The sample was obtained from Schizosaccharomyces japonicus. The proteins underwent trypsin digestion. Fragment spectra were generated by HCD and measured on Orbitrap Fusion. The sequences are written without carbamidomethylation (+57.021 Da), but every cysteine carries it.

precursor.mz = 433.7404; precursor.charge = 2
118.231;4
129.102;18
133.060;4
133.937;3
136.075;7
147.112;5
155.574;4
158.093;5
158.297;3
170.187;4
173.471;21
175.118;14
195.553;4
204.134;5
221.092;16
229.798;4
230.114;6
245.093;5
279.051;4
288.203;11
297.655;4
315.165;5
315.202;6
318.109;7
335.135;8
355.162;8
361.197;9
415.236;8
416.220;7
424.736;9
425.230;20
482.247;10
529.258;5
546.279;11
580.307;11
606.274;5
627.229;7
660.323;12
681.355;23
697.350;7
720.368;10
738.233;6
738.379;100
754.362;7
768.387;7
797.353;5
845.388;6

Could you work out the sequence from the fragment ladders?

Precursor m/z = 433.7404, charge = 2+, neutral mass = 865.466 Da.

y series | from C-terminus | start H2O + H+ (19.018):
y1 175.118: +156.100 = R
y2 288.203: +113.085 = L/I
y4 580.307: +292.104 = a gap (could be E + Y, in either order)
y5 681.355: +101.048 = T
y6 738.379: +57.024 = G
Going from the last y ion to the whole peptide (MH+): 128.09 = K

The steps fix KGT<292.104>LR, where a mass stands for residues that they leave open. Mass does not tell L from I, so L stands for either.

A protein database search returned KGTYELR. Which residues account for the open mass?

292.104 = YE (calculated 292.106)
Total: 865.466 Da calculated, 865.466 Da from the precursor.

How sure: almost certain
Labelled peaks: y1 175.118 | y2 288.203 | y4 580.307 | y5 681.355 | y6 738.379 | y1-NH3 158.093 | y6-H2O 720.368 | precursor-H2O 2+ 424.736 | precursor-NH3 2+ 425.230 | imm Y 136.075